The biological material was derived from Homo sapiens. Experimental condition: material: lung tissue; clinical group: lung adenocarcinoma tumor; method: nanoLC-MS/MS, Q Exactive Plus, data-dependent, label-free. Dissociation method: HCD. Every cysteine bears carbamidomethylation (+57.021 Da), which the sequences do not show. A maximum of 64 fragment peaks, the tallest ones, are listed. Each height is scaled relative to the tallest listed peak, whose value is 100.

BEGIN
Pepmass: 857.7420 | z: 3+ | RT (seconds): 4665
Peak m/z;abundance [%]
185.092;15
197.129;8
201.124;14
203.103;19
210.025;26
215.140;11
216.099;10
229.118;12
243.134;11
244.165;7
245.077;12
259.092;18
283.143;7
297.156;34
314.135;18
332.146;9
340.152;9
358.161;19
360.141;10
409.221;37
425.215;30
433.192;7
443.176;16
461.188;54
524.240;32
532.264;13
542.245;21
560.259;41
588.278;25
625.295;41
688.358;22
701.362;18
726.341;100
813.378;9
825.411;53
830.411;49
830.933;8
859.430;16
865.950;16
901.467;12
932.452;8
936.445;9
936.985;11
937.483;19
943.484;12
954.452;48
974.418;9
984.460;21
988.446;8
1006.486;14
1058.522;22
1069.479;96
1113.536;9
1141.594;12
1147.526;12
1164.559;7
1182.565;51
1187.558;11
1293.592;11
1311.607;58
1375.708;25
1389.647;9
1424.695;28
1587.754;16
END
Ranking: {"TTEEVPAQQYLEIDEVTTDSFR": "very high, 99%"}
Mods: none
Formula: C111H171N27O43
Calculated monoisotopic mass: 2570.2024 Da
Error: +0.7 ppm
Explained intensity: 75%
Order taken from the database: P6-Q9, T18-D19, S20-R22
Identified fragments: 726.34 = y6; 1069.48 = y9; 1311.61 = y11; 461.19 = b4; 825.41 = y7; 1182.57 = y10; 954.45 = y8; 625.30 = y5; 560.26 = b5; 409.22 = y3; 297.16 = int PAQ; 425.22 = int PAQQ; 1424.70 = y12; 588.28 = int PAQQY; 984.46 = b9; 542.25 = b5-H2O; 358.16 = int EEV; 203.10 = b2; 314.14 = b3-H2O; 701.36 = int PAQQYL; 259.09 = int EE; 1587.75 = y13; 443.18 = b4-H2O; 185.09 = b2-H2O; 201.12 = int VT; 1006.49 = y17++; 532.26 = a5; 229.12 = int EV; 1147.53 = b10; 245.08 = int DE; 215.14 = int LE-CO; 243.13 = int LE; 1293.59 = y11-H2O; 360.14 = int TEE; 340.15 = int EEV-H2O; 1389.65 = b12; 936.45 = y8-H2O; 332.15 = b3; 197.13 = int VP; 1164.56 = y10-H2O; 433.19 = a4